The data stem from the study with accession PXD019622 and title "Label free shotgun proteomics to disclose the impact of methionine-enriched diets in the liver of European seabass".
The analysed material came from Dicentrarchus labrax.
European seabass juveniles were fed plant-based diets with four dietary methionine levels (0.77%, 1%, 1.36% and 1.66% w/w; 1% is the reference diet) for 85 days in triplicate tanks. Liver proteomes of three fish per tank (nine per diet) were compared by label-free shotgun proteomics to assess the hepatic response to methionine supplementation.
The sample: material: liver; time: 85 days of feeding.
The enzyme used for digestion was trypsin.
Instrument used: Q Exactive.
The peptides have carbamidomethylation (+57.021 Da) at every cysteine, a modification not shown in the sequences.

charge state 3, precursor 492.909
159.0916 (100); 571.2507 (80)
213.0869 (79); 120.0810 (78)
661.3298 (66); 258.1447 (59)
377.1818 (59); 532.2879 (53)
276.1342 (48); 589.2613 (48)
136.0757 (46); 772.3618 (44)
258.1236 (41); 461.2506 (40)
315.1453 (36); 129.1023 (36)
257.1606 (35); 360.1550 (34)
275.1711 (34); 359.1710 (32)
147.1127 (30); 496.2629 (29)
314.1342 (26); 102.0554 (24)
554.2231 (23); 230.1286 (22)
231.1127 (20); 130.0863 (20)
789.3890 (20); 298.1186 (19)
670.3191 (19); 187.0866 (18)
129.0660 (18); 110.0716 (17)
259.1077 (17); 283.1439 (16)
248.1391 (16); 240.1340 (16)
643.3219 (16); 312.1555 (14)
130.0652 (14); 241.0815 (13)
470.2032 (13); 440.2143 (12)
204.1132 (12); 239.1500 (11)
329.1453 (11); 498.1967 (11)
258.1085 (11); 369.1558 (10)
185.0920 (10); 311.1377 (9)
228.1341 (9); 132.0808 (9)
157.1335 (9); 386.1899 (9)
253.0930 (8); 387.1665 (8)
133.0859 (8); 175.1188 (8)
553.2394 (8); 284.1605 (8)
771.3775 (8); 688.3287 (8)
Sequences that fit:
#1 QFTPDVQEAWQK 99%
Modified residues: none | Molecular formula: C67H97N17O21 | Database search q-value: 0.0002 | Precursor neutral mass: 1475.705 Da | Order not shown by the fragments: Q1-F2, P4-D5
Peaks accounted for:
147.11: y1
275.17: y2
461.25: y3
532.29: y4
661.33: y5
789.39: y6
276.13: b2
377.18: b3
589.26: b5
688.33: b6
129.10: y1-H2O
130.09: y1-NH3
257.16: y2-H2O
258.14: y2-NH3
643.32: y5-H2O
771.38: y6-H2O
772.36: y6-NH3
386.19: y6-H2O++
258.12: b2-H2O
259.11: b2-NH3
359.17: b3-H2O
360.16: b3-NH3
571.25: b5-H2O
670.32: b6-H2O
248.14: a2
185.09: int PD-CO
213.09: int PD
228.13: int VQ
258.11: int QE
311.14: int QEA-H2O
312.16: int PDV
314.13: int TPD
315.15: int WQ
329.15: int QEA
369.16: int EAW-H2O
387.17: int EAW
440.21: int PDVQ
102.06: E immonium
120.08: F immonium
159.09: W immonium